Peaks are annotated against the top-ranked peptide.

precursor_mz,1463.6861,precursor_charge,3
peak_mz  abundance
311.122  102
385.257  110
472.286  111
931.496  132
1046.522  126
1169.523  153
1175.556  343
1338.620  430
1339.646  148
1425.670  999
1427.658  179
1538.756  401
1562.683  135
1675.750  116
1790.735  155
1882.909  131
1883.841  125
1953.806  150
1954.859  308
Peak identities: 385.257 -> y3, 472.286 -> y4, 931.496 -> y8, 1046.522 -> y9, 1175.556 -> y10, 1338.620 -> y11, 1425.670 -> y12, 1538.756 -> y13, 1562.683 -> b13, 1675.750 -> b14
Match: MFHFYNTNLSSGYIDYPNLTETELISYEDMLNTSLPR, probability 0.90
PTMs: none | Chemical formula: C197H290N46O64S2 | Share of listed intensity explained: 67% | Bonds covered: 10 of 36 | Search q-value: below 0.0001 | Protein: Glucosyltransferase (Q840V9) | Location: 331-367 | Species: Streptococcus mutans | Observed mass: 4388.036 Da | Order not shown by the fragments: M1-Y13, D15-L24, M30-T33, L35-R37

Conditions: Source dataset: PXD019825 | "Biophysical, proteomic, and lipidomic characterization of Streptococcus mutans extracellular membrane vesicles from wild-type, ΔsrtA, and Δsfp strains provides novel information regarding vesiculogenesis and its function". The sample analysed here came from Streptococcus mutans serotype C. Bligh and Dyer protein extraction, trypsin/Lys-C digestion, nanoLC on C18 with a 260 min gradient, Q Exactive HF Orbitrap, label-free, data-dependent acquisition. Recorded for this sample: material: cytoplasmic membrane; medium: Terleckyj defined medium; genotype: sfp deletion. Protease: trypsin. The instrument in this experiment was Q Exactive HF.